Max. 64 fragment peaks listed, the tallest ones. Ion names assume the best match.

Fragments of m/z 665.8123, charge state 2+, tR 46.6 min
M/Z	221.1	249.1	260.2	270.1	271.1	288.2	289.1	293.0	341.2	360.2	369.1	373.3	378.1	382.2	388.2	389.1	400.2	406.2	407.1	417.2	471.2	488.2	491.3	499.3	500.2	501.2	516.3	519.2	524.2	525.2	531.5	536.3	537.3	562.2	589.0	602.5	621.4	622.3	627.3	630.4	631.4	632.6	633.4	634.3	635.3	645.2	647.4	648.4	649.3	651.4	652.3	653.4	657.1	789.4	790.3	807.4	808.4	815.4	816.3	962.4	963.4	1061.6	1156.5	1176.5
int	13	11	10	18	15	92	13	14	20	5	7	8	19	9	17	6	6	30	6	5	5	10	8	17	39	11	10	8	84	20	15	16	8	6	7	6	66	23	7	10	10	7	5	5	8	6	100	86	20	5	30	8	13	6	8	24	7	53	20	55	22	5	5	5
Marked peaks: 524.2 = y4+, 652.3 = y5+ +Q, 815.4 = y6+ +Y, 962.4 = y7+ +F, 1061.6 = y8+ +V, 531.5 = y8++, 1176.5 = y9+ +D, 589.0 = y9++, 270.1 = b3+ +GPD, 369.1 = b4+ +V, 516.3 = b5+ +F, 807.4 = b7+ +YQ, 1156.5 = b10+ +PHD, 634.3 = y5-H2O+, 635.3 = y5-NH3+, 789.4 = b7-H2O+, 790.3 = b7-NH3+, 341.2 = a4+, 488.2 = a5+, 651.4 = a6+, 657.1 = p-H2O++, 525.2 = y4+ iso1, 653.4 = y5+ iso1, 808.4 = b7+ iso1, 816.3 = y6+ iso1, 963.4 = y7+ iso1
ID: GPDVFYQPHDR, almost certain, 99%
Modifications: none | Formula: C60H83N17O18 | Share of listed intensity explained: 39% | Bonds covered: 7 of 10 | Protein: Maltodextrin-binding protein (HNR31_001640, A0A7W0C064) | Measured neutral mass: 1329.610 Da | Order taken from the database: G1-P2, P8-D10

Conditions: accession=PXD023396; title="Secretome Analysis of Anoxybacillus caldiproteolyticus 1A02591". Source organism: Thermaerobacillus caldiproteolyticus. Experimental condition: strain: 1A02591; material: culture supernatant (secretome); medium: casein medium (0.3% casein, 0.2% yeast extract, artificial seawater, pH 7.5); time: 12 h growth at 55°C; extract: TCA/acetone precipitated proteins, trypsin digest; genome: JAEILW000000000. The enzyme used for digestion was trypsin. MS instrument: LTQ Orbitrap Elite | fragmentation: CID. Fragments were measured at unit resolution, so match them within 0.5 m/z.